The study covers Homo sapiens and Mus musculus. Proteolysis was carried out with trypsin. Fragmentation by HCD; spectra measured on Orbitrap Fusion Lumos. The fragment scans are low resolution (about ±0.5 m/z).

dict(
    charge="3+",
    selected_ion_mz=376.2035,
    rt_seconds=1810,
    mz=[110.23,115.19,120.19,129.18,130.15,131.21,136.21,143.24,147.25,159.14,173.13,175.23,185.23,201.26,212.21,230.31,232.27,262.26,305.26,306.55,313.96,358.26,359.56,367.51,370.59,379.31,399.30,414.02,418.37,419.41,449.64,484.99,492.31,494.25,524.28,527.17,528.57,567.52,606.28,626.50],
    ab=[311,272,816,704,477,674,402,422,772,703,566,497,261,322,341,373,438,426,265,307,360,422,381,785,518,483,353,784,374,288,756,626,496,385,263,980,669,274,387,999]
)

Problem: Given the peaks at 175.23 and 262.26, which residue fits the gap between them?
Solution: The match is serine (S): gap 87.03, residue mass 87.03.

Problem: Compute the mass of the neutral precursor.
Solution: Applying (m/z − 1.00728) × 3 yields 1125.589 Da.

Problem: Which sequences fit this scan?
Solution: ASAASLVQHSR (99%)

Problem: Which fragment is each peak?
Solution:
* 175.23 = y1
* 262.26 = y2
* 399.30 = y3
* 626.50 = y5
* 313.96 = y5++
* 414.02 = y7++
* 449.64 = y8++
* 484.99 = y9++
* 528.57 = y10++
* 159.14 = b2
* 131.21 = a2
* 110.23 = imm. H

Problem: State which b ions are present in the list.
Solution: b2.

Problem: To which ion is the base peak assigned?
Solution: Ion: y5. m/z: 626.50. Corresponds to the last 5 residues (VQHSR), charge 1+.